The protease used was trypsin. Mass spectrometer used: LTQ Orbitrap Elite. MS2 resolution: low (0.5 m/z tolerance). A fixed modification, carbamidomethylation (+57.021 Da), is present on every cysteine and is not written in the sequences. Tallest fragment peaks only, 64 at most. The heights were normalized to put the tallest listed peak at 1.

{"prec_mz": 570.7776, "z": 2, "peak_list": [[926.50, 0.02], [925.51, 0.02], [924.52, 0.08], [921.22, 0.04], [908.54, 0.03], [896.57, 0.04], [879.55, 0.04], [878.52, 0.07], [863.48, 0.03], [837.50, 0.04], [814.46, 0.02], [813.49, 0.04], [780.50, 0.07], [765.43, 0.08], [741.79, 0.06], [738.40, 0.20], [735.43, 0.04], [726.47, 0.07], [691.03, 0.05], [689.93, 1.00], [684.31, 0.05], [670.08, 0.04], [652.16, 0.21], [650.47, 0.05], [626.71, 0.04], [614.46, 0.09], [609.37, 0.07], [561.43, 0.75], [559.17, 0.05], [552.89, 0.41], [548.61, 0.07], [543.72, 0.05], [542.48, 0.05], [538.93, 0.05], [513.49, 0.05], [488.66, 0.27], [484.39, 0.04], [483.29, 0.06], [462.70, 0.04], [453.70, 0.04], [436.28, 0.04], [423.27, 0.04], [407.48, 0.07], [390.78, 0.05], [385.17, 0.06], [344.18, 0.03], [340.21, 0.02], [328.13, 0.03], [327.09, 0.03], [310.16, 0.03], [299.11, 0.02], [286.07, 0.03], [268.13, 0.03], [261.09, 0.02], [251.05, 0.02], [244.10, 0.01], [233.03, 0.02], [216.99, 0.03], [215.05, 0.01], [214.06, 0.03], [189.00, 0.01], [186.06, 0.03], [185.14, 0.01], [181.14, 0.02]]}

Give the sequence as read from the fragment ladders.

Neutral mass 1139.541 Da (precursor m/z 570.7776, 2+).

y series, reading in from the C-terminus, initial value water plus a proton (19.018):
y(n) 181.14: +162.12 = a gap, not read here
y(n) 310.16: +129.02 = E
y(n) 423.27: +113.11 = L/I
y(n) 609.37: +186.10 = possibly W, or A + D, or E + G, or S + V (order not shown)
y(n) 738.40: +129.03 = E
y(n) 837.50: +99.10 = V
y(n) 924.52: +87.02 = S
Whole peptide (MH+) minus the last y ion: 216.03 = possibly D + T, or E + S (order not shown)

That gives {216.03}SVE{186.10}LE{162.12}; these steps do not settle the rest. Leu and Ile weigh the same, so both are written L.

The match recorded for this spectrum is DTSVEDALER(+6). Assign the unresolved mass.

216.03: DT, 216.075 by calculation
186.10: DA, 186.064 by calculation
162.12: R(+6), 162.121 by calculation
Its calculated mass is 1139.540 Da, and the precursor gives 1139.541.

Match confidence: 99%
Annotated peaks:
mz,ion
181.14,y_1
310.16,y_2
423.27,y_3
609.37,y_5
738.40,y_6
837.50,y_7
924.52,y_8
216.99,b_2
286.07,b_3-H2O
385.17,b_4-H2O
813.49,b_8-H2O
561.43,precursor-H2O(2+)
814.46,b_8-H2O+i
925.51,y_8+i